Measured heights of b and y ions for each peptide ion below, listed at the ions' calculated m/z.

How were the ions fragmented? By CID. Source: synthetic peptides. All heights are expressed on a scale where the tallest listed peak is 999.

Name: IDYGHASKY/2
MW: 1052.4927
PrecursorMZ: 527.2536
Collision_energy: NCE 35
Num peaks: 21
182.081 140 y1
229.118 160 b2
293.635 20 b5(2+)
303.156 90 y5(2+)
310.176 50 y2
331.666 20 y6(2+)
392.182 30 b3
397.208 110 y3
413.198 999 y7(2+)
436.717 450 b8(2+)
449.203 20 b4
468.245 170 y4
470.712 230 y8(2+)
586.262 110 b5
605.304 80 y5
657.299 120 b6
662.326 190 y6
744.331 120 b7
825.389 350 y7
872.426 190 b8
940.416 110 y8

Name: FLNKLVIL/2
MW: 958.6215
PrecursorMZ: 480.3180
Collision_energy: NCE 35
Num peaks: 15
245.186 430 y2
261.160 180 b2
344.254 60 y3
358.229 70 b6(2+)
375.203 30 b3
406.784 170 y7(2+)
414.771 639 b7(2+)
457.338 130 y4
503.298 50 b4
585.433 40 y5
616.382 90 b5
699.476 500 y6
715.450 999 b6
812.560 30 y7
828.534 969 b7

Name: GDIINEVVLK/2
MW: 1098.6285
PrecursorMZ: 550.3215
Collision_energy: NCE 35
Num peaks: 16
260.197 170 y2
286.140 350 b3
359.265 220 y3
399.224 310 b4
407.755 20 y7(2+)
458.334 130 y4
464.297 320 y8(2+)
513.267 70 b5
587.376 140 y5
642.309 80 b6
701.419 999 y6
741.378 130 b7
814.503 619 y7
840.446 200 b8
927.587 40 y8
953.530 240 b9

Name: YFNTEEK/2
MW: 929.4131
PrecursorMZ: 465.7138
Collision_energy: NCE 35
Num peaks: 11
147.113 10 y1
276.155 70 y2
311.139 300 b2
405.198 20 y3
425.182 40 b3
506.246 100 y4
526.230 10 b4
620.289 999 y5
655.272 30 b5
767.357 190 y6
784.315 20 b6

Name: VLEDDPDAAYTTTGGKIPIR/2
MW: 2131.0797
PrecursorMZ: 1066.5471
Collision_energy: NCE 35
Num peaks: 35
342.202 10 b3
385.256 170 y3
498.340 70 y4
572.256 80 b5
626.435 20 y5
639.364 10 y12(2+)
674.883 80 y13(2+)
683.456 50 y6
732.396 20 y14(2+)
740.478 120 y7
780.923 999 y15(2+)
784.336 50 b7
838.436 280 y16(2+)
841.525 100 y8
855.373 50 b8
895.950 120 y17(2+)
926.410 60 b9
942.573 160 y9
960.471 100 y18(2+)
1017.013 20 y19(2+)
1043.621 270 y10
1089.474 30 b10
1190.521 20 b11
1206.684 290 y11
1277.721 170 y12
1291.569 20 b12
1348.758 240 y13
1392.617 10 b13
1463.785 30 y14
1560.838 280 y15
1634.754 20 b16
1675.865 10 y16
1747.839 130 b17
1790.892 10 y17
1957.975 20 b19

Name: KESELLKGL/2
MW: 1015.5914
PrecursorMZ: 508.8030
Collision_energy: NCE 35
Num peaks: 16
189.123 217 y2
258.145 98 b2
317.218 402 y3
345.177 22 b3
414.745 33 b7(2+)
430.302 174 y4
443.256 380 b8(2+)
474.219 76 b4
543.386 141 y5
587.304 163 b5
672.429 109 y6
700.388 999 b6
759.461 478 y7
828.483 478 b7
885.504 22 b8
888.504 532 y8

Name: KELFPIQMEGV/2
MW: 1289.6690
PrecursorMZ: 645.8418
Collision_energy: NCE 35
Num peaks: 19
258.145 60 b2
304.150 20 y3
371.229 80 b3
435.191 100 y4
494.270 20 b8(2+)
518.297 919 b4
558.792 140 b9(2+)
563.249 190 y5
587.302 699 b10(2+)
615.350 60 b5
676.333 20 y6
728.434 180 b6
773.386 999 y7
856.493 180 b7
920.455 150 y8
987.533 100 b8
1033.539 10 y9
1116.576 140 b9
1173.597 30 b10

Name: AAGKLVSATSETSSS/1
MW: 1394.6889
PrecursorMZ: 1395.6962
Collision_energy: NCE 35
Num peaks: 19
441.282 40 b5
510.204 30 y5
540.350 390 b6
597.236 30 y6
627.382 270 b7
698.420 370 b8
769.321 20 y8
799.467 320 b9
856.353 110 y9
886.499 280 b10
955.421 140 y10
1015.542 789 b11
1068.505 100 y11
1116.589 849 b12
1196.600 120 y12
1203.622 799 b13
1253.622 519 y13
1290.654 999 b14
1324.659 60 y14

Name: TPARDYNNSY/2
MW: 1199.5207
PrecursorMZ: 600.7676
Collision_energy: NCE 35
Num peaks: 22
182.081 70 y1
199.108 20 b2
269.113 270 y2
270.145 40 b3
383.156 60 y3
409.693 50 b7(2+)
426.246 100 b4
466.199 20 y7(2+)
466.715 190 b8(2+)
497.199 50 y4
501.717 809 y8(2+)
510.231 999 b9(2+)
541.273 150 b5
550.244 190 y9(2+)
660.262 40 y5
704.336 200 b6
775.289 20 y6
818.379 300 b7
931.390 50 y7
932.422 420 b8
1002.428 150 y8
1019.454 200 b9

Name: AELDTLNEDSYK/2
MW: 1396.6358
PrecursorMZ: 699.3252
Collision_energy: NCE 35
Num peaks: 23
201.087 60 b2
310.176 50 y2
314.171 110 b3
397.208 150 y3
429.198 150 b4
485.230 40 y8(2+)
512.235 290 y4
530.246 190 b5
542.743 20 y9(2+)
599.285 689 y10(2+)
641.278 220 y5
643.330 360 b6
663.807 60 y11(2+)
755.321 999 y6
757.373 90 b7
868.405 519 y7
886.415 100 b8
969.452 569 y8
1001.442 100 b9
1084.479 709 y9
1088.474 40 b10
1197.563 509 y10
1251.538 60 b11